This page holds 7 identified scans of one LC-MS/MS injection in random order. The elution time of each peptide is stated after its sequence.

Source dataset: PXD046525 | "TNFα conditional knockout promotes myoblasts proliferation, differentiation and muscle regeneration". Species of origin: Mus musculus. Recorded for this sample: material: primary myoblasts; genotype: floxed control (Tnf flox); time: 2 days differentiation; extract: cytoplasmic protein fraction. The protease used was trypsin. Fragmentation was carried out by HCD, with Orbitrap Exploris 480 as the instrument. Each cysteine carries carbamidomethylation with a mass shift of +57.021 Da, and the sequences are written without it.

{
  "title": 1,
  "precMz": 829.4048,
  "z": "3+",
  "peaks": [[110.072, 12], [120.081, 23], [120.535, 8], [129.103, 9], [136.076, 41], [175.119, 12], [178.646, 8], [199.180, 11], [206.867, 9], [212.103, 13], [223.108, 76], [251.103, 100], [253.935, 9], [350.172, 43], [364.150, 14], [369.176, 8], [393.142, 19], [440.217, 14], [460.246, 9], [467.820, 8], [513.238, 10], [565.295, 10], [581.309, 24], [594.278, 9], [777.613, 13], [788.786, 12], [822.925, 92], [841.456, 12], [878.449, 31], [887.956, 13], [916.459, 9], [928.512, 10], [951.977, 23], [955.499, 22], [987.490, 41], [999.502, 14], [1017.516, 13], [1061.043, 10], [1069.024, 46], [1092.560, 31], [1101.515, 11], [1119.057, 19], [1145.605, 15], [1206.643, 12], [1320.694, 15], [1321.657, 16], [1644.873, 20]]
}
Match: SYVYAEEPNIDIHNFLGTFTR
Estimated confidence: near certain
Assignments: imm(H) = 110.072; imm(F) = 120.081; imm(Y) = 136.076; y1 = 175.119; internal-PN = 212.103; a2 = 223.108; b2 = 251.103; b3 = 350.172; internal-YAE = 364.150; internal-PNID = 440.217; b4 = 513.238; y5 = 581.309; y14^2 = 822.925; y7 = 841.456; y15-H2O^2 = 878.449; y16^2 = 951.977; y8 = 955.499; y17^2 = 987.490; y18^2 = 1069.024; y9 = 1092.560; y11 = 1320.694; y14 = 1644.873
Retention time: 83.4 min

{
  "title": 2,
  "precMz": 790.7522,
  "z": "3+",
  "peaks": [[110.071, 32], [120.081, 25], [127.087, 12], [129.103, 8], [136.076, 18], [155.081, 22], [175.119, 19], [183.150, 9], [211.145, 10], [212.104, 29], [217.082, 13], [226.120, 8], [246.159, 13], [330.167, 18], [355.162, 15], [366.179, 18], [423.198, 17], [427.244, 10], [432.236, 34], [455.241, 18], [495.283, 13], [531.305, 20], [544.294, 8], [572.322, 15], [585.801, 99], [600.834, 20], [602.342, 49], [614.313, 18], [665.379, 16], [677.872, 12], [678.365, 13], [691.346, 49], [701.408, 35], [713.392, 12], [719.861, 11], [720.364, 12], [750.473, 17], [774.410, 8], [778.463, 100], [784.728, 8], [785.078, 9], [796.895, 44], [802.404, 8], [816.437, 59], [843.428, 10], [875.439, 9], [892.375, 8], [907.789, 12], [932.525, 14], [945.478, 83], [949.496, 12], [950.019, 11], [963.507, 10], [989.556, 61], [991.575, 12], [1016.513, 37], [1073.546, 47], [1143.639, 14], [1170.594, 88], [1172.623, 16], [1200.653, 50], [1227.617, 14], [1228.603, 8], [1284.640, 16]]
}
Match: GFIHPLLPGGPGGPGAEDVAVWAR
Estimated confidence: near certain
Assignments: imm(H) = 110.071; imm(F) = 120.081; internal-PG-CO = 127.087; internal-PG = 155.081; y1 = 175.119; internal-PL-CO = 183.150; internal-PL = 211.145; internal-PGG = 212.104; internal-PGA = 226.120; y2 = 246.159; internal-PGAE = 355.162; internal-PGGPG = 366.179; internal-PGGPGG = 423.198; a4 = 427.244; y3 = 432.236; b4 = 455.241; b10^2 = 495.283; y4 = 531.305; b12^2 = 572.322; y11^2 = 585.801; b13^2 = 600.834; y5 = 602.342; y12^2 = 614.313; b6 = 665.379; b15^2 = 677.872; y14^2 = 691.346; y6 = 701.408; b16^2 = 713.392; y15^2 = 719.861; y15^2 iso1 = 720.364; a7 = 750.473; b7 = 778.463; precursor-NH3^3 = 785.078; y17^2 = 796.895; y7 = 816.437; b9 = 932.525; y8 = 945.478; y20-H2O^2 = 949.496; b10 = 989.556; y9 = 1016.513; y10 = 1073.546; b12 = 1143.639; y11 = 1170.594; b13 = 1200.653; y12 = 1227.617; y13 = 1284.640
Retention time: 79.7 min

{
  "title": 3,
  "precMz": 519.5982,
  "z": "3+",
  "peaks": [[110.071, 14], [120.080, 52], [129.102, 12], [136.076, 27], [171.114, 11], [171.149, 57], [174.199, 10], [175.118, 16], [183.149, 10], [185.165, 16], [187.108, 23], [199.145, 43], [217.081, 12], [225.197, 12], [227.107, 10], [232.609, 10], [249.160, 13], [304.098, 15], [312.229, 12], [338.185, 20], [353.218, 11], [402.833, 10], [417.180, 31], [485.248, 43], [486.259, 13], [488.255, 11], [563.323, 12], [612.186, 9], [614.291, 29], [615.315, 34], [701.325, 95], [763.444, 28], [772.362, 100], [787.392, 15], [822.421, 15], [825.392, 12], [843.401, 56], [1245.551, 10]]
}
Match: VVIGMDVAASEFYR
Estimated confidence: near certain
Assignments: imm(F) = 120.080; imm(Y) = 136.076; internal-IG = 171.114; a2 = 171.149; y1 = 175.118; b2 = 199.145; internal-SE = 217.081; internal-GMD = 304.098; b3 = 312.229; y2 = 338.185; internal-IGMD = 417.180; y3 = 485.248; y4 = 614.291; b6 = 615.315; y5 = 701.325; y6 = 772.362; y7-H2O = 825.392; y7 = 843.401; y11 = 1245.551
Retention time: 73.8 min

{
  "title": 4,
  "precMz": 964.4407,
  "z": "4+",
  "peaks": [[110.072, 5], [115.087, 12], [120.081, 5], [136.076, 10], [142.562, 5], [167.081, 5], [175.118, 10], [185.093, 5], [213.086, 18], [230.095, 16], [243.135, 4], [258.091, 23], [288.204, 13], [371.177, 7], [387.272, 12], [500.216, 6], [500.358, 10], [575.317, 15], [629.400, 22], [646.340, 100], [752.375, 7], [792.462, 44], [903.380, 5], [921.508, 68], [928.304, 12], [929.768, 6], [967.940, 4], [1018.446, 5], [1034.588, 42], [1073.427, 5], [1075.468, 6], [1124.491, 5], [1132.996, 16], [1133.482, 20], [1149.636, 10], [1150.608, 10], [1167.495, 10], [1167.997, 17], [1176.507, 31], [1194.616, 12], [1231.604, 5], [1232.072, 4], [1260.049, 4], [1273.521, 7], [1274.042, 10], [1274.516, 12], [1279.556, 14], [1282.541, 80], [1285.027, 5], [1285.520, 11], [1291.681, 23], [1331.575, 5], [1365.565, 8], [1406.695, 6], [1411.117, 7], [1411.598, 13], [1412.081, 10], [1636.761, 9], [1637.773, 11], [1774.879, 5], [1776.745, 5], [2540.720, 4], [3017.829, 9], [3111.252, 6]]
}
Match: SSDFITHDFTQPFIHCTDDSPDPCIEYELVLR
Estimated confidence: near certain
Assignments: imm(H) = 110.072; imm(F) = 120.081; imm(Y) = 136.076; internal-SP-H2O = 167.081; y1 = 175.118; internal-SP = 185.093; internal-PD = 213.086; internal-PC-CO = 230.095; internal-IE = 243.135; internal-PC = 258.091; y2 = 288.204; internal-PCI = 371.177; y3 = 387.272; internal-PCIE = 500.216; y4 = 500.358; y5 = 629.400; y10^2 = 646.340; y12^2 = 752.375; y6 = 792.462; b8 = 903.380; y7 = 921.508; y8 = 1034.588; b18^2 = 1075.468; b19^2 = 1132.996; b10-H2O = 1133.482; b20-H2O^2 = 1167.495; b20-NH3^2 = 1167.997; b20^2 = 1176.507; y9 = 1194.616; b22-H2O^2 = 1273.521; b22-NH3^2 = 1274.042; b11 = 1279.556; b22^2 = 1282.541; y10 = 1291.681; y11 = 1406.695; b14 = 1636.761; b14 iso1 = 1637.773
Retention time: 82.7 min

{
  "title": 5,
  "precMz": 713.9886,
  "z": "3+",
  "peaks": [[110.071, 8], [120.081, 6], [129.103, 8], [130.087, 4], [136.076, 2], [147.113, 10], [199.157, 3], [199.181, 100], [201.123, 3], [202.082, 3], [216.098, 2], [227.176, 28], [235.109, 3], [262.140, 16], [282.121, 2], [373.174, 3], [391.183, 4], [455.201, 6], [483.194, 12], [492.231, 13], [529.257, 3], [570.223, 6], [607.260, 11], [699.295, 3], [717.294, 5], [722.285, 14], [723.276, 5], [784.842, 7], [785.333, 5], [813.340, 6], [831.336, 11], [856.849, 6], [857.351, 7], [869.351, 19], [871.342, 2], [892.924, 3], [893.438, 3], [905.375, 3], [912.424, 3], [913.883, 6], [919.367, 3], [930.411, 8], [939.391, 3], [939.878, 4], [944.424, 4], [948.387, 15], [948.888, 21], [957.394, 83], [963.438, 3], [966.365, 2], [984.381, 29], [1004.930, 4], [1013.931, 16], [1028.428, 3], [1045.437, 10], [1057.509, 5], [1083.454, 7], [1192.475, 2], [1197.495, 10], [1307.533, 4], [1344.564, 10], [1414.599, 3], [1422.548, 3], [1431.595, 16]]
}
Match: IISNSGHSFNVDFDDTEDK
Estimated confidence: near certain
Assignments: imm(H) = 110.071; imm(F) = 120.081; y1-H2O = 129.103; y1-NH3 = 130.087; y1 = 147.113; a2 = 199.181; internal-IS = 201.123; internal-SN = 202.082; b2 = 227.176; internal-SF = 235.109; y2 = 262.140; internal-SGH = 282.121; y3-H2O = 373.174; y3 = 391.183; y4 = 492.231; b10^2 = 529.257; y5 = 607.260; y6 = 722.285; y14^2 = 813.340; y7 = 869.351; y16^2 = 913.883; y17-H2O^2 = 948.387; y17-NH3^2 = 948.888; y17^2 = 957.394; y8-H2O = 966.365; y8 = 984.381; y18-H2O^2 = 1004.930; y18^2 = 1013.931; b10 = 1057.509; y9 = 1083.454; y10 = 1197.495; y11 = 1344.564; y12 = 1431.595
Retention time: 44.3 min

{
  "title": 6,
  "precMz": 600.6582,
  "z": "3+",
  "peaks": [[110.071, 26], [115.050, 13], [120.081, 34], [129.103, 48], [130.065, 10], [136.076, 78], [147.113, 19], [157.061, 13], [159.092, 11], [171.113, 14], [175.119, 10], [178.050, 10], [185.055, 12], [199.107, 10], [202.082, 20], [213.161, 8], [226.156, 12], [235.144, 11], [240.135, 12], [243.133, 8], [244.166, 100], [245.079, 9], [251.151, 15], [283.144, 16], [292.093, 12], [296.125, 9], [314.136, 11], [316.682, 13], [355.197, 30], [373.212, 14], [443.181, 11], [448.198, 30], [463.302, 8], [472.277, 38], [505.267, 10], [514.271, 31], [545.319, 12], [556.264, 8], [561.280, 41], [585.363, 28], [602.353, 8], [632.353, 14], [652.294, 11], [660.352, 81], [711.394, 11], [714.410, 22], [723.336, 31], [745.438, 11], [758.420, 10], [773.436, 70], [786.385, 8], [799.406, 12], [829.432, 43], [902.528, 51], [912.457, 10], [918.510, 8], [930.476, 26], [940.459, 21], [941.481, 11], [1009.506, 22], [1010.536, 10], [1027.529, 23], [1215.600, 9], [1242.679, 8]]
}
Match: YFHLVLPTDELVEPK
Estimated confidence: near certain
Assignments: imm(H) = 110.071; imm(F) = 120.081; y1-H2O = 129.103; imm(Y) = 136.076; y1 = 147.113; internal-PT-CO = 171.113; internal-PT = 199.107; internal-LV = 213.161; y2-H2O = 226.156; internal-EL = 243.133; y2 = 244.166; internal-DE = 245.079; internal-HL = 251.151; a2 = 283.144; internal-PTD-H2O = 296.125; internal-PTD = 314.136; y3-H2O = 355.197; y3 = 373.212; internal-PTDE = 443.181; b3 = 448.198; internal-HLVL = 463.302; y4 = 472.277; y9-H2O^2 = 505.267; y9^2 = 514.271; internal-PTDEL = 556.264; b4 = 561.280; y5 = 585.363; a5 = 632.353; b5 = 660.352; y6 = 714.410; a6 = 745.438; b6 = 773.436; y7 = 829.432; y8-H2O = 912.457; y8 = 930.476; y9 = 1027.529; b10 = 1215.600
Retention time: 78.6 min

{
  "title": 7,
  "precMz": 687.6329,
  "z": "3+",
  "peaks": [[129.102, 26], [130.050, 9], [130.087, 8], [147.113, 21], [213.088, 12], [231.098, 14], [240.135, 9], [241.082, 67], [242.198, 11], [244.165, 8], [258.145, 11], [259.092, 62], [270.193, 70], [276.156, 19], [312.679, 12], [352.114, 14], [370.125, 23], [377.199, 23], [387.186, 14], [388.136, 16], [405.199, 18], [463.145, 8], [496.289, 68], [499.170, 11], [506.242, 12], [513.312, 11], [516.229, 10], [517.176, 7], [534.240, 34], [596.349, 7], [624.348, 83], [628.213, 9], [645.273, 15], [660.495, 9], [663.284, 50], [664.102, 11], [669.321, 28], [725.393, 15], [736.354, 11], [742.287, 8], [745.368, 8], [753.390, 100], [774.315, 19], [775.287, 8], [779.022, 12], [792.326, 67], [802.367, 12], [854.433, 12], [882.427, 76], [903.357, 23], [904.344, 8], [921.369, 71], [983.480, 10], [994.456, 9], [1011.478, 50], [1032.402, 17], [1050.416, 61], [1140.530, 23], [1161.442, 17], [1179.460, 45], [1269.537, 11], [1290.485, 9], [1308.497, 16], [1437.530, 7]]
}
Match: RLPEQEEEEEEEEEEK
Estimated confidence: near certain
Assignments: y1-H2O = 129.102; y1-NH3 = 130.087; y1 = 147.113; internal-EE-CO = 231.098; b4-NH3^2 = 240.135; internal-EE-H2O = 241.082; a2 = 242.198; y2-H2O = 258.145; internal-EE = 259.092; b2 = 270.193; y2 = 276.156; b5^2 = 312.679; internal-EEE-H2O = 370.125; b6^2 = 377.199; y3-H2O = 387.186; internal-EEE = 388.136; y3 = 405.199; b4 = 496.289; b8^2 = 506.242; y4-H2O = 516.229; internal-EEEE = 517.176; y4 = 534.240; a5 = 596.349; b5 = 624.348; y5-H2O = 645.273; y5 = 663.284; a6 = 725.393; internal-PEQEEE = 742.287; b6 = 753.390; y6-H2O = 774.315; y6 = 792.326; a7 = 854.433; b7 = 882.427; y7-H2O = 903.357; y7-NH3 = 904.344; y7 = 921.369; a8 = 983.480; b8-NH3 = 994.456; b8 = 1011.478; y8-H2O = 1032.402; y8 = 1050.416; y9-H2O = 1161.442; y9 = 1179.460; y10-H2O = 1290.485; y10 = 1308.497; y11 = 1437.530
Retention time: 12.7 min